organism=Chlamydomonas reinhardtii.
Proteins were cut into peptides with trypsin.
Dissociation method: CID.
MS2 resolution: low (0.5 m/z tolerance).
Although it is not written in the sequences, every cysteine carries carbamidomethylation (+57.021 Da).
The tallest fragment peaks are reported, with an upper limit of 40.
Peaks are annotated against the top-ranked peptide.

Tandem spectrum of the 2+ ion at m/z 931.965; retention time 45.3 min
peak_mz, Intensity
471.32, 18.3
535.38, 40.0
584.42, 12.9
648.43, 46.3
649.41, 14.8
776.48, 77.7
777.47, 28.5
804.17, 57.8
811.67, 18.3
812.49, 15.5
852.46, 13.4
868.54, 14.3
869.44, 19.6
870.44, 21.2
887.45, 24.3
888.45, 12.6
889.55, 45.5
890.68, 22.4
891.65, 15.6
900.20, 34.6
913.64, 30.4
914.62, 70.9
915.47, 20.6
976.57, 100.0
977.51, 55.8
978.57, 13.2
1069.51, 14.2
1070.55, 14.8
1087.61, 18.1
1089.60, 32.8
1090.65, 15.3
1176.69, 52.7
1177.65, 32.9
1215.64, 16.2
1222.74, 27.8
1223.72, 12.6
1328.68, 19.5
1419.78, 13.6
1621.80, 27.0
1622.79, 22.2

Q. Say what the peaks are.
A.
  535.38 y4+
  648.43 y5+ +L
  776.48 y6+ +Q
  889.55 y7+ +L
  976.57 y8+ +S
  1089.60 y9+ +L
  1176.69 y10+ +S
  1419.78 y12+ +NE
  1621.80 y14+ +SD
  811.67 y14++
  887.45 b8+
  1087.61 b10+ +SL
  1215.64 b11+ +Q
  1328.68 b12+ +L
  869.44 b8-H2O+
  870.44 b8-NH3+
  1069.51 b10-H2O+
  1070.55 b10-NH3+
  649.41 y5+ 13C
  777.47 y6+ 13C
  888.45 b8+ 13C
  890.68 y7+ 13C
  977.51 y8+ 13C
  1090.65 y9+ 13C
  1177.65 y10+ 13C
  1622.79 y14+ 13C

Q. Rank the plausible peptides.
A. LQSDNESLSLQLNVM(ox)R (0.99)

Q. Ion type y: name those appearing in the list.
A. y4, y5, y6, y7, y8, y9, y10, y12 and y14.

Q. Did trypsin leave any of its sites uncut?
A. No missed cleavages.

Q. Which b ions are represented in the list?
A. b8, b10, b11 and b12.